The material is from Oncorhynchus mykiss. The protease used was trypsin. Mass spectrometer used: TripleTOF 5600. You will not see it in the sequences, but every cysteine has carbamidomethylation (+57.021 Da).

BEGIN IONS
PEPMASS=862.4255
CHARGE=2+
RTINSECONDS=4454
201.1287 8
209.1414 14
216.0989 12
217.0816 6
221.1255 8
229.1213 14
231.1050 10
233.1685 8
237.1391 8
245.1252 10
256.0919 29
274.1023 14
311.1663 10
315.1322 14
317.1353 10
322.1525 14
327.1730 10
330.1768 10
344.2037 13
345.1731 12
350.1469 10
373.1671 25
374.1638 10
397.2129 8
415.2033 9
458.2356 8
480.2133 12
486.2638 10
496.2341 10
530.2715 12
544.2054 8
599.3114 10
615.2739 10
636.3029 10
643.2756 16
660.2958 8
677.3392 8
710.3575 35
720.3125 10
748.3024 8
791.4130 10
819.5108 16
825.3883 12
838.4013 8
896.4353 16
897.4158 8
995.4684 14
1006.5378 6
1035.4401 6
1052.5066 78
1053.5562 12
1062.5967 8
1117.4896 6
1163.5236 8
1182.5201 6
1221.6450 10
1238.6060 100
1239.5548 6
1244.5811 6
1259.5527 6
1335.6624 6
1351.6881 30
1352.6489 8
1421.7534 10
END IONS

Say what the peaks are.
710.36 y5
825.39 y6
896.44 y7
1052.51 y9
1238.61 y10
1351.69 y11
274.10 b3
373.17 b4
486.26 b5
245.13 y2-NH3
530.27 y4-NH3
256.09 b3-H2O
217.08 int SE
322.15 int YW-CO
350.15 int YW

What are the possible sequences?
{"GSEVIWGVADYWVSR": 0.99}

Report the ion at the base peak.
m/z 1238.6060 corresponds to y10, i.e. the last 10 residues (WGVADYWVSR), charge 1+.